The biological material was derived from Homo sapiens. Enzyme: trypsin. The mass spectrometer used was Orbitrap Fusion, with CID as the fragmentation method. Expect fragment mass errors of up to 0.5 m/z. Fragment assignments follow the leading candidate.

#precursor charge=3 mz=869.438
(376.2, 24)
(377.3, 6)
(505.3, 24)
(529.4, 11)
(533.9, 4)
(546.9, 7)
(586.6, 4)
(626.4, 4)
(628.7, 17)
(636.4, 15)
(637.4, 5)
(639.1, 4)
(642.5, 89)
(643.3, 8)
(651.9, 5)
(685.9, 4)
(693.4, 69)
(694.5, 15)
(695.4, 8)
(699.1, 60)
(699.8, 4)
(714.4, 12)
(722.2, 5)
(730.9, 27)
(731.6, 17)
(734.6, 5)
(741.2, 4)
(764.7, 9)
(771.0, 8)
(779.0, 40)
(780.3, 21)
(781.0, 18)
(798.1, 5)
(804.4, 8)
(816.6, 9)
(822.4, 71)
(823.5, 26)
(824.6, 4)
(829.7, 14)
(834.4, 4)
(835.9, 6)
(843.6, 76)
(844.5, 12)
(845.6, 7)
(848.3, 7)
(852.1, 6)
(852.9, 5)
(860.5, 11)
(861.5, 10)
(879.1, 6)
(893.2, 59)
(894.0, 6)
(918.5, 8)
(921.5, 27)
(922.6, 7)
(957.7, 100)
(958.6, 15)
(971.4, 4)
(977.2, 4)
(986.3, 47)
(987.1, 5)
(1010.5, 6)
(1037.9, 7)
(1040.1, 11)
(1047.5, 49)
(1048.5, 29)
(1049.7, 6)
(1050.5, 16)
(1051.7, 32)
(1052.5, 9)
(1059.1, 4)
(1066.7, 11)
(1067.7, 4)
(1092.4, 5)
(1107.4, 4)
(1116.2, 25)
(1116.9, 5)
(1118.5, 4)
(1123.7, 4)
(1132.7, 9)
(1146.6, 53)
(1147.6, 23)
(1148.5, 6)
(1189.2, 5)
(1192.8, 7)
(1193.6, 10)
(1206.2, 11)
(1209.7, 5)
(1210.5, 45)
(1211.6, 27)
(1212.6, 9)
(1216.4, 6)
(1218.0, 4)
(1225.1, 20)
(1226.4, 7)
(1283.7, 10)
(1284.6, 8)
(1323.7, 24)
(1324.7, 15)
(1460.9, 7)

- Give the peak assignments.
  376.2 (y(1)+), 505.3 (y(2)+), 636.4 (y(3)+), 693.4 (y(4)+), 822.4 (y(5)+), 921.5 (y(6)+), 1050.5 (y(7)+), 1210.5 (y(8)+), 1323.7 (y(9)+), 730.9 (y(10)++), 780.3 (y(11)++), 1132.7 (y(18)++), 529.4 (b(3)+), 714.4 (b(5)+), 918.5 (b(7)+), 1047.5 (b(8)+), 1146.6 (b(9)+), 1283.7 (b(10)+), 642.5 (b(10)++), 699.1 (b(11)++), 779.0 (b(12)++), 843.6 (b(13)++), 893.2 (b(14)++), 957.7 (b(15)++), 986.3 (b(16)++), 1051.7 (b(17)++), 1116.2 (b(18)++), 804.4 (y(5)-H2O+), 1193.6 (y(8)-NH3+), 377.3 (y(1)+ M+1), 637.4 (y(3)+ M+1), 694.5 (y(4)+ M+1), 823.5 (y(5)+ M+1), 922.6 (y(6)+ M+1), 1048.5 (b(8)+ M+1), 1147.6 (b(9)+ M+1), 1211.6 (y(8)+ M+1), 1284.6 (b(10)+ M+1), 1324.7 (y(9)+ M+1)

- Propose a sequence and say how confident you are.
  (tmt)-LGEGQFGEVHLC(cam)EVEGMEK(tmt), probability 99%

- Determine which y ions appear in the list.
  y1, y2, y3, y4, y5, y6, y7, y8, y9, y10, y11 and y18.

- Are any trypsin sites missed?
  Zero missed sites.

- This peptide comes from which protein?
  Discoidin domain-containing receptor 2 (DDR2, Q16832), residues 569 to 587.